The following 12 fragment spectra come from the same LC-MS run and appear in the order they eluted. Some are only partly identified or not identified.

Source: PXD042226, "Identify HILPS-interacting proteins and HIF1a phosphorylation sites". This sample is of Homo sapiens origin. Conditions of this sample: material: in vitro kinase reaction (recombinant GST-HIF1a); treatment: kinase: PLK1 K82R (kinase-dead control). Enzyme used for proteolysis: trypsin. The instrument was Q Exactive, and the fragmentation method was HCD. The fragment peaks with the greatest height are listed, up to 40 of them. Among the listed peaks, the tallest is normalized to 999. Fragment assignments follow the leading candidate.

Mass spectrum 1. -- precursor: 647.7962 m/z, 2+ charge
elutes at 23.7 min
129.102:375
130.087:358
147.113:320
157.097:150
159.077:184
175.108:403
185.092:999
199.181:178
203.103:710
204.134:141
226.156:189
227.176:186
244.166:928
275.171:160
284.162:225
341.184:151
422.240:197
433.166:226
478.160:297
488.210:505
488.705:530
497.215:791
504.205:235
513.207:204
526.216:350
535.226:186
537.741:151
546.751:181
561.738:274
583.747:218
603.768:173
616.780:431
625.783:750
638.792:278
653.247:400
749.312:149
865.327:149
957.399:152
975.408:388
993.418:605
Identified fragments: y1 +K (147.113), y2 +P (244.166), y8 (993.418), y8^2+ (497.215), y9^2+ +V (546.751), b2 +TT (203.103), y1-H2O (129.102), y1-NH3 (130.087), y2-H2O (226.156), y3-NH3 (341.184), y6-H2O (749.312), y8-H2O (975.408), y8-H2O^2+ (488.210), y8-NH3^2+ (488.705), y9-H2O^2+ (537.741), b2-H2O (185.092), b3-H2O (284.162), a2 (175.108), p-H2O^2+ (638.792)
Suggested sequence: TTVPEEELNPK with a calcium ion in place of two protons (+37.947 Da); the site is not settled
How sure: tentative

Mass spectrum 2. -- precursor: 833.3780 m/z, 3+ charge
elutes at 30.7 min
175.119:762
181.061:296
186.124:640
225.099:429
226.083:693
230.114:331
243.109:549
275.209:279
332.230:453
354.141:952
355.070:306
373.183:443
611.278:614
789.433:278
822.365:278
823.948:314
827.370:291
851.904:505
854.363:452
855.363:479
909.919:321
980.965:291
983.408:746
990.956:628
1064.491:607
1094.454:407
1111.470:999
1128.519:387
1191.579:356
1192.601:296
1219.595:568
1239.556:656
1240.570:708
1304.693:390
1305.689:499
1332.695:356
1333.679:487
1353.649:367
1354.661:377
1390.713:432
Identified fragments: y1 +R (175.119), y5 (611.278), y7 +NE (854.363), y8 +E (983.408), y9 +Q (1111.470), y10 +K (1239.556), y16^2+ (990.956), y17^2+ +F (1064.491), y18^2+ +Q (1128.519), b2 +QN (243.109), y9-NH3 (1094.454), b2-H2O (225.099), b2-NH3 (226.083), b3-NH3 (354.141), p-H2O^3+ (827.370), int(TQ) (230.114), y7 13C (855.363), y10 13C (1240.570)
Suggested sequence: QNQFYDTQVIKQENESGYER and a sodium ion in place of a proton (+21.982 Da), position not fixed by the fragments
How sure: tentative

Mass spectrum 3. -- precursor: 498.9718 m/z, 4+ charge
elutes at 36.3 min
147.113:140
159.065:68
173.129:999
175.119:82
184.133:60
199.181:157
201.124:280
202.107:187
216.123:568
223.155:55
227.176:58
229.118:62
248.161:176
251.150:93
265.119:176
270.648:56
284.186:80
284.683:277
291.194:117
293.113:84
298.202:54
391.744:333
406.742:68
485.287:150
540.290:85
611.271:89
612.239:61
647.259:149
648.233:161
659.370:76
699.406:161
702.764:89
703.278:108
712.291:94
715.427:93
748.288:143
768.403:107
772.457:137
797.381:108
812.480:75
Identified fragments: y1 +K (147.113), y2 +T (248.161), b2 +SI (201.124), b10^2+ (647.259), b12^2+ +SD (748.288), a2 (173.129)
Suggested sequence: SIYEYYHALDSDHLTK plus a calcium ion in place of two protons (+37.947 Da), site not determined
How sure: speculative

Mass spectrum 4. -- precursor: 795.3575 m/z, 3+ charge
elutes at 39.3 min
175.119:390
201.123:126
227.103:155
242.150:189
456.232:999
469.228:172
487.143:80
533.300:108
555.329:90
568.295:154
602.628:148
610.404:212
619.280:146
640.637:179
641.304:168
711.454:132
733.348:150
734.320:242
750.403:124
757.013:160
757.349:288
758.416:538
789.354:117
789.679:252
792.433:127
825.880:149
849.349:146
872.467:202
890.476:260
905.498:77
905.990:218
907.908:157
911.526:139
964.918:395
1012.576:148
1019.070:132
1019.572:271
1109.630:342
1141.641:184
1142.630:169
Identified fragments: y1 +R (175.119), y4 +HGS (456.232), y6 +YD (734.320), y7 +D (849.349), b4 (487.143), b15^2+ (825.880), b17^2+ +YD (964.918), p-H2O^3+ (789.354), p-NH3^3+ (789.679)
Suggested sequence: DSFDDRGPSLNPVLDYDHGSR plus a sodium ion in place of a proton (+21.982 Da), site not determined
How sure: tentative

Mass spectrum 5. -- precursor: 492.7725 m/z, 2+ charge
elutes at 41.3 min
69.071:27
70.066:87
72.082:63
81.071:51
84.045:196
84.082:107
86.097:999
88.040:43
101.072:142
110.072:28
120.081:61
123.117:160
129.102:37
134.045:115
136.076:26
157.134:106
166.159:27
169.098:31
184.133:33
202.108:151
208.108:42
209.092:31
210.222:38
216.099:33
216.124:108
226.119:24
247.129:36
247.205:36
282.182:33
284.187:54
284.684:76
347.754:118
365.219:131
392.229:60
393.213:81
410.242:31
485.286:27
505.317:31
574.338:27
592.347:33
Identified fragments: y1 +D (134.045), y2 +L (247.129), b2 +QP (226.119), b4 +AI (410.242), b2-H2O (208.108), b2-NH3 (209.092), b4-H2O (392.229), b4-NH3 (393.213), b5-H2O (505.317), b6-H2O (592.347), a1 (101.072), int(PA) (169.098), int(SQ) (216.099), int(PAI) (282.182), Imm-P (70.066), Imm-Q-NH3 (84.045), Imm-L/I (86.097), Imm-D (88.040)
Suggested sequence: QPAIISQLD
How sure: firm
Chemical formula: C43H73N11O15; Calculated monoisotopic mass: 983.5288 Da; Mass error: +1.7 ppm; Share of listed intensity explained: 58%; Residues whose order the peaks leave open: Q1-P2, A3-I4, I5-Q7

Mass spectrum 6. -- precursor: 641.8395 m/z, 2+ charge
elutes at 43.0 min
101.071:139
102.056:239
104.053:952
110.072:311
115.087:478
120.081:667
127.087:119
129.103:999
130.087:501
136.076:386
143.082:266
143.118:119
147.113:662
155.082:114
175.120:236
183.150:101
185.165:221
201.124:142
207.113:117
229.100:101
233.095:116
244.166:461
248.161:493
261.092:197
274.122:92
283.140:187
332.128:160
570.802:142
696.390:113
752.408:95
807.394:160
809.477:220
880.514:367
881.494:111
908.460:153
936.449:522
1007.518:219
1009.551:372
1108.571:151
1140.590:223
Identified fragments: y1 +K (147.113), y2 +T (248.161), y6 (696.390), y7 +L (809.477), y8 +A (880.514), y9 +E (1009.551), y10 +M (1140.590), y10^2+ (570.802), b2 +AA (143.082), b3 +M (274.122), b9 (936.449), y1-H2O (129.103), y1-NH3 (130.087), a2 (115.087), int(VT) (201.124), int(ME-CO) (233.095), int(ME) (261.092), int(AME) (332.128), Imm-E (102.056), Imm-M (104.053)
Suggested sequence: AAMEALVVEVTK with a sodium ion in place of a proton (+21.982 Da); the site is not settled
How sure: good

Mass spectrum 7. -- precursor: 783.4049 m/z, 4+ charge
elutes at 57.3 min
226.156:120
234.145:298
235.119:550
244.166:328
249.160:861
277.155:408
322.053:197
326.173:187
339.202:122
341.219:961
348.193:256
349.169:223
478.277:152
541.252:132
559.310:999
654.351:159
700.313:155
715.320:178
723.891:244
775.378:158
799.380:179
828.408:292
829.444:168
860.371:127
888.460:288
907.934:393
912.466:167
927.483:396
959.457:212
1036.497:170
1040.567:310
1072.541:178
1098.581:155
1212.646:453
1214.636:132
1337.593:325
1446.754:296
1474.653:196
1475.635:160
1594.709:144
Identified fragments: y2 +SK (234.145), y3 +D (349.169), y5 +PL (559.310), y11 (1212.646), b2 +KP (226.156), b6 (715.320), b7 +L (828.408), b8 +V (927.483), b9 +L (1040.567), y10-NH3 (1098.581), int(PLD) (326.173), int(PSNIEI) (654.351), int(PPMTC(cam)L) (700.313)
Suggested sequence: KPPMTC(cam)LVLIC(cam)EP(ox)IPH(ox)PSNIEIPLDSK
How sure: speculative
Not ruled out: KPPMTC(cam)LVLIC(cam)EPIP(ox)H(ox)PSNIEIPLDSK - speculative; KPPMTC(cam)LVLIC(cam)EP(ox)IP(ox)HPSNIEIPLDSK - speculative

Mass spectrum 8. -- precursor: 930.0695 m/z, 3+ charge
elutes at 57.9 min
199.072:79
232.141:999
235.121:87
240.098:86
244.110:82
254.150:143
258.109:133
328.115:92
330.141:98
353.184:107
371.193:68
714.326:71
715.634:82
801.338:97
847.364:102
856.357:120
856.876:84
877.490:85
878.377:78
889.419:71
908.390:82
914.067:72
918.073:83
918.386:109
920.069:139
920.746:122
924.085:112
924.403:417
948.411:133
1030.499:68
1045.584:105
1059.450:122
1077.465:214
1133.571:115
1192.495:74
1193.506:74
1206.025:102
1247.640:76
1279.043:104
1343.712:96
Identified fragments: y2 +GR (232.141), y6 (714.326), y7 +S (801.338), y8 +F (948.411), y9 +E (1077.465), y10 +D (1192.495), b15^2+ (856.357), b22^2+ (1279.043), y3-NH3 (330.141), y9-H2O (1059.450), b15-H2O^2+ (847.364), p-NH3^3+ (924.403), int(GW) (244.110), y10 13C (1193.506)
Suggested sequence: VGWSVDFSRPQLGEDEFSYGFDGR with a calcium ion in place of two protons (+37.947 Da) (unlocalised)
How sure: tentative

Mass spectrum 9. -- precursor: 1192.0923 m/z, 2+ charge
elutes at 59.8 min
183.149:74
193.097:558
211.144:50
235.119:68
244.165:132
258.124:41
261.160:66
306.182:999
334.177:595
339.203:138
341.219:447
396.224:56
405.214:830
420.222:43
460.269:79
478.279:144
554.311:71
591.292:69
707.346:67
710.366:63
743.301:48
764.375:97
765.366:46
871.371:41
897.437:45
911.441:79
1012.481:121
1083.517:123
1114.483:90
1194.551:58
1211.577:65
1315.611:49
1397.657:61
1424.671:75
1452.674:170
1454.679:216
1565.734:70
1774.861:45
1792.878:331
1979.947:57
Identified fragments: y2 +PK (244.165), y3 +P (341.219), y4 +H (478.279), y7 +GGD (707.346), y8 +G (764.375), y9 +F (911.441), y10 +T (1012.481), y11 +A (1083.517), y12 +Q (1211.577), y13 +W (1397.657), y14 +G (1454.679), y17 +PLQ (1792.878), b2 +(cam)-YI (334.177), b3 +A (405.214), b4 +W (591.292), y4-H2O (460.269), y12-NH3 (1194.551), y17-H2O (1774.861), a1 (193.097), a2 (306.182), int(PL-CO) (183.149), int(PL) (211.144), int(HP) (235.119), int(AW) (258.124), int(PLQ) (339.203), int(PLQG) (396.224), int(PLQGWQ) (710.366)
Suggested sequence: (cam)-YIAWPLQGWQATFGGGDHPPK
How sure: fair

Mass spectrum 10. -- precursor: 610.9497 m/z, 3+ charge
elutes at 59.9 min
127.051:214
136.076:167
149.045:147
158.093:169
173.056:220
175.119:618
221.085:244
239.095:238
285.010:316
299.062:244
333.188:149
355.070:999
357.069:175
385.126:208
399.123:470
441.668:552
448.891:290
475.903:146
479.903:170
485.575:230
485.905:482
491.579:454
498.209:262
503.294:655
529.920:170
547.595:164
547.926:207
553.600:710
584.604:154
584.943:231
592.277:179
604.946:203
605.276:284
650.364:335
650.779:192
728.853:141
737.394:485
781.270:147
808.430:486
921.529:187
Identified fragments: y1 +R (175.119), y3 +SA (333.188), y5 +GL (503.294), y6 +F (650.364), y7 +S (737.394), y8 +A (808.430), y15^3+ (529.920), y16^3+ +A (553.600), b2 +GD (173.056), y1-NH3 (158.093), p-H2O^3+ (604.946), p-NH3^3+ (605.276)
Suggested sequence: GDADQASNILASFGLSAR + a calcium ion in place of two protons (+37.947 Da) (site open)
How sure: tentative

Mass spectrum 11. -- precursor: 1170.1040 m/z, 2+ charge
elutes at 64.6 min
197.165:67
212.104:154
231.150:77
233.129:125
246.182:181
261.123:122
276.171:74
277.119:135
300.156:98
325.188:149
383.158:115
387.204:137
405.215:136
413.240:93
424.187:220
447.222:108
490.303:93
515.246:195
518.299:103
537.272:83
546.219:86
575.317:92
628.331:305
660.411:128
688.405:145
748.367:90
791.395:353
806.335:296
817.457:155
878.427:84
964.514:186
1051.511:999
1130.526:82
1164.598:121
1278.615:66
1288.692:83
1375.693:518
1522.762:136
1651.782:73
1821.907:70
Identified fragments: y2 +VK (246.182), y5 +DGD(-h2o) (515.246), y6 +I (628.331), y7 +Y (791.395), y9 +PY (1051.511), y10 +L (1164.598), y12 +PN (1375.693), y13 +F (1522.762), y16 +GLE (1821.907), b2 +KF (276.171), b3 +E (405.215), b4 +L (518.299), b5 +G (575.317), b6 +L (688.405), b8 +EF (964.514), b11 +PNL (1288.692), y3-H2O (325.188), b3-H2O (387.204), a4 (490.303), a6 (660.411), int(PN) (212.104), int(PY-CO) (233.129), int(PY) (261.123), int(FE) (277.119), int(ELG) (300.156), int(IDGD(-h2o)) (383.158), int(ELGL) (413.240), int(PYY) (424.187), int(FELG) (447.222), int(LPYY) (537.272), int(PNLPYY) (748.367)
Suggested sequence: KFELGLEFPNLPYYIDGD(-h2o)VK
How sure: tentative
Not ruled out: KFELGLEFPNLPYYID(-h2o)GDVK - tentative

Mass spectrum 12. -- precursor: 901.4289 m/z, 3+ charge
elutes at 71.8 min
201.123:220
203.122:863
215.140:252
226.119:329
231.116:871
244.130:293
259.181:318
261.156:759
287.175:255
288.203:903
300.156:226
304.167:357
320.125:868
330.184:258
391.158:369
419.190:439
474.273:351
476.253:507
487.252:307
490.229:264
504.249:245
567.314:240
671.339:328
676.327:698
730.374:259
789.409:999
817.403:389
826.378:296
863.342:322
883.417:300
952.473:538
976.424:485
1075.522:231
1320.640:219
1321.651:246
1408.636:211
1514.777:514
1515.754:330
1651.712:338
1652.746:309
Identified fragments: none made
Suggested sequence: unknown